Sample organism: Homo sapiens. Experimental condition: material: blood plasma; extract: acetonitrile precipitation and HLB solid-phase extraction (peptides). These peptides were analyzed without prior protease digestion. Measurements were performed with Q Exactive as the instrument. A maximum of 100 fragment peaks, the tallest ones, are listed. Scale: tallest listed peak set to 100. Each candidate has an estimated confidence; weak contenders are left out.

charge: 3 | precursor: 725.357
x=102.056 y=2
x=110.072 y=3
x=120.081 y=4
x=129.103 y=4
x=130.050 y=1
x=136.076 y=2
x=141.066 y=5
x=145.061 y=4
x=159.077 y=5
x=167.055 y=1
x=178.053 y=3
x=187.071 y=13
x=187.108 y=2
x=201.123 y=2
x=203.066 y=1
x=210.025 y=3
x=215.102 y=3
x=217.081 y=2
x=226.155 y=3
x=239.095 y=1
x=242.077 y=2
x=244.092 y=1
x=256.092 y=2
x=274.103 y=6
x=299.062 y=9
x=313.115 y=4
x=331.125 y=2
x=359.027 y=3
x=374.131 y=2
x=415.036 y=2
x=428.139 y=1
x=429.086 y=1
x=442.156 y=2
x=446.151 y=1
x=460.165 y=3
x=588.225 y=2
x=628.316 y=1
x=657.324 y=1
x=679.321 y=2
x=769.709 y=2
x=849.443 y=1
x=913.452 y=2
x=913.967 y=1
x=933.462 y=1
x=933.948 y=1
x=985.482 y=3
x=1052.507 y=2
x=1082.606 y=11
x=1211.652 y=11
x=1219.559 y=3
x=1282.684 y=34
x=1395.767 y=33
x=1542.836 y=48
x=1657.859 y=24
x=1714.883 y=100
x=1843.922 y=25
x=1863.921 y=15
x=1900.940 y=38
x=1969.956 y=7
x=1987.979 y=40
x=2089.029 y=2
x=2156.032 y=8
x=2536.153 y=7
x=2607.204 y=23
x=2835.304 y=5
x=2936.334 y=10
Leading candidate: ADSGEGDFLAEGGGVRGPRVVE [0.90]
Modifications: none
Calculated monoisotopic mass: 2173.0400 Da
Matched intensity: 75%
Bond coverage: 10 of 21
From protein: Fibrinogen alpha chain (FGA, P02671)
Protein positions: 20-41
Species: Homo sapiens
Precursor neutral mass: 2173.049 Da
Fragment ions: 102.06 (E immonium) | 120.08 (F immonium) | 130.05 (y1-H2O) | 145.06 (int SG) | 159.08 (a2) | 187.07 (b2) | 203.07 (int DS) | 244.09 (int GEG) | 256.09 (b3-H2O) | 274.10 (b3) | 313.12 (b4-H2O) | 331.13 (b4) | 442.16 (b5-H2O) | 460.17 (b5) | 913.45 (y18-H2O++) | 985.48 (y20-H2O++) | 1082.61 (y11) | 1211.65 (y12) | 1282.68 (y13) | 1395.77 (y14) | 1542.84 (y15) | 1657.86 (y16) | 1714.88 (y17) | 1843.92 (y18) | 1900.94 (y19) | 1969.96 (y20-H2O) | 1987.98 (y20)